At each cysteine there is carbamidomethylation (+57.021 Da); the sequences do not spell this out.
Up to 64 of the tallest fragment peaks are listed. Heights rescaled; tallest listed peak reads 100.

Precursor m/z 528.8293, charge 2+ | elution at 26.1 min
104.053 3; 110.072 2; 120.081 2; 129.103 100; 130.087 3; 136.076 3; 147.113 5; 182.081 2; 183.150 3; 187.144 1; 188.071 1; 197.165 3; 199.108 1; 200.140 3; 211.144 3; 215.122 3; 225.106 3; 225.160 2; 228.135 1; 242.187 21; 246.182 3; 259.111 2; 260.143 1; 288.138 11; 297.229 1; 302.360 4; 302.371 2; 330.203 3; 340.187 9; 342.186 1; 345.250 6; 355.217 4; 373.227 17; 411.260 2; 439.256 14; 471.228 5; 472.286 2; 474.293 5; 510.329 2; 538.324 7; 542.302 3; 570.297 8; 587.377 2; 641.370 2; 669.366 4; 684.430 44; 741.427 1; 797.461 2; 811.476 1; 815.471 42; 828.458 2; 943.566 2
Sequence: LKMPIEVVK [almost certain, 99%]
Modified residues: none; Chemical formula: C49H89N11O12S; Matched intensity: 81%; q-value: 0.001; Order not shown by the fragments: none
Ion assignments: 104.053 = imm. M, 129.103 = y1-H2O, 130.087 = y1-NH3, 147.113 = y1, 183.150 = int(PI-CO), 211.144 = int(PI), 225.160 = b2-NH3, 242.187 = b2, 246.182 = y2, 260.143 = int(KM), 340.187 = int(PIE), 342.186 = int(MPI), 345.250 = y3, 355.217 = b3-H2O, 373.227 = b3, 439.256 = int(PIEV), 471.228 = int(MPIE), 472.286 = y8++, 474.293 = y4, 538.324 = int(PIEVV), 587.377 = y5, 684.430 = y6, 797.461 = y7-H2O, 811.476 = b7, 815.471 = y7, 943.566 = y8

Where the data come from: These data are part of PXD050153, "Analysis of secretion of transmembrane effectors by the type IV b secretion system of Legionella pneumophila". Sample origin: Legionella pneumophila. Proteins were cut into peptides with trypsin. Instrument and fragmentation method: Q Exactive, HCD.